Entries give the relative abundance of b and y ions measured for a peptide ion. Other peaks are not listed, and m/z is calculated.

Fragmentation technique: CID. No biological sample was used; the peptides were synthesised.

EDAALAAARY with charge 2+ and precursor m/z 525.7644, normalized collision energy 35
182.08 24 y1
245.08 3 b2
316.11 5 b3
338.18 15 y2
387.15 9 b4
409.22 39 y3
435.23 43 b9++
480.26 73 y4
500.24 26 b5
551.29 100 y5
571.27 17 b6
642.31 12 b7
664.38 34 y6
713.35 6 b8
735.41 8 y7
806.45 5 y8
869.45 37 b9

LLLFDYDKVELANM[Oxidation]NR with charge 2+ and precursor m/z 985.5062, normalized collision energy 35
487.33 6 b4
550.24 25 y4
602.35 19 b5
603.30 6 y10++
621.28 38 y5
684.83 12 y11++
734.36 50 y6
742.35 12 y12++
765.42 12 b6
815.88 38 y13++
841.43 6 b14++
863.40 100 y7
872.42 69 y14++
880.45 31 b7
898.45 25 b15++
928.96 12 y15++
962.47 69 y8
1008.54 12 b8
1090.57 75 y9
1107.61 62 b9
1205.59 38 y10
1236.65 38 b10
1349.74 25 b11
1368.66 50 y11
1420.77 25 b12
1483.68 25 y12
1630.75 12 y13

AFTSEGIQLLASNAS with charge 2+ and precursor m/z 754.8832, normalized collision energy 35
291.13 4 y3
320.16 5 b3
378.16 24 y4
407.19 2 b4
449.20 42 y5
536.24 25 b5
562.28 42 y6
593.26 11 b6
675.37 40 y7
706.34 62 b7
803.43 73 y8
834.40 27 b8
916.51 5 y9
947.48 51 b9
973.53 24 y10
1060.57 100 b10
1102.57 7 y11
1131.60 65 b11
1189.61 13 y12
1218.64 13 b12
1290.65 4 y13
1332.68 5 b13

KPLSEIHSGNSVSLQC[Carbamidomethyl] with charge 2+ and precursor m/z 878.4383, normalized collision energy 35
307.11 5 y2
420.19 3 y3
426.27 3 b4
507.22 6 y4
555.31 4 b5
601.29 2 y11++
606.29 3 y5
625.33 5 b12++
665.81 1 y12++
668.40 17 b6
693.32 5 y6
709.32 1 y13++
725.39 10 b14++
765.86 6 y14++
789.42 100 b15++
805.46 21 b7
807.37 8 y7
814.39 12 y15++
864.39 6 y8
892.49 6 b8
949.51 4 b9
951.42 12 y9
1063.55 7 b10
1088.48 15 y10
1150.59 4 b11
1201.56 8 y11
1249.65 29 b12
1330.61 3 y12
1336.69 6 b13
1417.64 12 y13
1449.77 18 b14
1530.72 7 y14
1577.83 1 b15

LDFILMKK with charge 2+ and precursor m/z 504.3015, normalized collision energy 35
147.11 2 y1
229.12 19 b2
260.17 4 y4++
275.21 5 y2
376.19 25 b3
390.25 100 y6++
406.25 17 y3
447.76 25 y7++
489.27 14 b4
519.33 49 y4
602.35 8 b5
632.42 32 y5
733.40 9 b6
779.48 72 y6
861.49 8 b7
894.51 20 y7

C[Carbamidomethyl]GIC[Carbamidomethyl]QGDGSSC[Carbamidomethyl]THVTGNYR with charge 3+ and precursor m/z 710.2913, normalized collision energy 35
218.06 3 b2
331.14 24 b3
338.18 2 y2
423.71 3 y7++
452.23 1 y3
474.24 4 y8++
491.17 6 b4
509.25 5 y4
554.25 7 y9++
597.77 12 y10++
610.29 19 y5
619.23 7 b5
641.29 4 y11++
669.80 39 y12++
676.25 2 b6
727.31 11 y13++
755.82 72 y14++
760.29 5 b14++
791.28 9 b7
810.81 25 b15++
819.85 23 y15++
846.42 5 y7
848.30 1 b8
896.35 2 b17++
899.87 100 y16++
947.47 3 y8
956.41 14 y17++
977.88 3 b18++
984.92 7 y18++
1182.40 1 b11
1338.59 2 y12

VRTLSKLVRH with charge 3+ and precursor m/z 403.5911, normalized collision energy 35
128.59 19 b2++
156.08 19 y1
256.18 16 b2
262.67 76 y4++
312.18 22 y2
326.72 14 y5++
343.22 14 b6++
357.22 5 b3
370.23 14 y6++
411.25 68 y3
449.30 5 b8++
470.31 24 b4
477.30 5 y8++
524.33 86 y4
527.35 100 b9++
555.35 5 y9++
557.34 54 b5
652.43 3 y5
685.44 41 b6

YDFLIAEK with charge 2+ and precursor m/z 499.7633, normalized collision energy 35
276.16 2 y2
279.10 46 b2
347.19 22 y3
360.72 2 y6++
426.17 14 b3
460.28 28 y4
539.25 8 b4
573.36 24 y5
652.33 9 b5
720.43 100 y6
723.37 2 b6
835.46 13 y7
852.41 3 b7

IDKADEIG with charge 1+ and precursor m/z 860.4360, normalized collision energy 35
357.21 2 b3
428.25 5 b4
543.28 13 b5
632.33 11 y6
672.32 35 b6
747.35 1 y7
785.40 100 b7